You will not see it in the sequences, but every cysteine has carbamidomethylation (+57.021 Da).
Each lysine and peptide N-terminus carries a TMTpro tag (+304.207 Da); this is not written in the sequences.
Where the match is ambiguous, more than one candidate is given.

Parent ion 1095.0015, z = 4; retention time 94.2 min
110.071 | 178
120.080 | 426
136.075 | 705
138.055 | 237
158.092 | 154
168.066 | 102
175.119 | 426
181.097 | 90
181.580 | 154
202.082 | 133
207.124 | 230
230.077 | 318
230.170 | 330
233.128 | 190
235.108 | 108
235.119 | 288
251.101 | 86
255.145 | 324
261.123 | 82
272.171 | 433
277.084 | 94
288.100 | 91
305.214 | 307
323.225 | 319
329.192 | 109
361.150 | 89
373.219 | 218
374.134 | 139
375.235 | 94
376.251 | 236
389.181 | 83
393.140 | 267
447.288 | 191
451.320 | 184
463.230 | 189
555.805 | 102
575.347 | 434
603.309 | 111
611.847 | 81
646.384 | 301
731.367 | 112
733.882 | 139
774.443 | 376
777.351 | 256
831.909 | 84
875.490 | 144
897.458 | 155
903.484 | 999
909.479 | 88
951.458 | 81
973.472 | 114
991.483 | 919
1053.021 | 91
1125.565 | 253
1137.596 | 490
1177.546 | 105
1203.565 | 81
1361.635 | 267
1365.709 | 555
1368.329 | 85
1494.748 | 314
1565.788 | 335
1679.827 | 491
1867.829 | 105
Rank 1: AAQAQEPHIDEANIVDDFQDYNYGTM[Oxidation]EPYQTETPR
P(correct): 0.99
Runners-up: none
Modified residues: oxidation on M26 | Molecular formula: C183[13C]7H279N47[15N]2O68S | Error: -0.2 ppm | Intensity explained: 73% | Bond coverage: 17 of 34 | Observed mass: 4375.977 Da | Order taken from the database: P7-H8, I9-D10, I14-E27, P28-Y29, T31-E32
Fragment assignments:
110.07,immonium H
120.08,immonium F
136.08,immonium Y
158.09,y1-NH3
175.12,y1
207.12,internal PH-CO
233.13,internal PY-CO
235.12,internal PH
255.15,y2-NH3
261.12,internal PY
272.17,y2
277.08,internal M[Oxidation]E
305.21,whole tag
373.22,y3
376.25,b1
389.18,internal PYQ
393.14,internal DYN
447.29,b2
463.23,internal PHID
575.35,b3
603.31,y5
646.38,b4
731.37,y6
774.44,b5
831.91,b13-NH3^2
875.49,a6
903.48,b6
973.47,y8-H2O
991.48,y8
1137.60,b8
1203.57,y10-CH4SO
1361.64,y12-CH4SO
1365.71,b10
1494.75,b11
1565.79,b12
1679.83,b13

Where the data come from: Sample: Mus musculus. Experimental condition: material: chondrocytes; extract: total protein (unenriched); fraction: 06. The peptides result from digestion with trypsin. The experiment used Orbitrap Fusion Lumos as its mass spectrometer.